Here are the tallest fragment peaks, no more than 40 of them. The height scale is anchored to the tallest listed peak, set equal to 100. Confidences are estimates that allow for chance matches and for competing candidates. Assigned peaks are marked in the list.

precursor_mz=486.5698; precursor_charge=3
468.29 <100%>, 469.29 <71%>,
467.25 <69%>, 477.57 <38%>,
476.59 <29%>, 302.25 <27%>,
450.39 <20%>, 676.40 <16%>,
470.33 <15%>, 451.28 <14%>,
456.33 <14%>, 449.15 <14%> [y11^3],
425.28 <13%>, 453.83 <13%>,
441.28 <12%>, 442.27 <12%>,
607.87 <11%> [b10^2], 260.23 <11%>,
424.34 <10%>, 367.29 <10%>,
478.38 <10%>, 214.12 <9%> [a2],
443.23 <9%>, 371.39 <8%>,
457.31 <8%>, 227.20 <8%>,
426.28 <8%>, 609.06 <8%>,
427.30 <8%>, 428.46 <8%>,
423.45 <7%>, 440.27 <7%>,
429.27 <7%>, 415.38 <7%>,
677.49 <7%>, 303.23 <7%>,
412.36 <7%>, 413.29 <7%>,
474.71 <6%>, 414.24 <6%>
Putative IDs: {"LKMPDMHVN(deam)M(ox)PK": "more likely than not, 70%", "LKM(ox)PDMHVN(deam)MPK": "less likely, 5%"}

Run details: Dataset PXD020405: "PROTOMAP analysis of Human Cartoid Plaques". The specimen is from Homo sapiens. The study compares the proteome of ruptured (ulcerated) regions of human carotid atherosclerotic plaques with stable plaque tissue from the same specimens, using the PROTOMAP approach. Sample conditions: material: carotid atherosclerotic plaque tissue; clinical group: carotid atherosclerosis; method: SDS-PAGE in-gel tryptic digest, label-free LC-MS/MS; fraction: gel band 8. The sample was digested using trypsin. Peptides were fragmented with CID. Fragment m/z values are accurate only to about 0.5.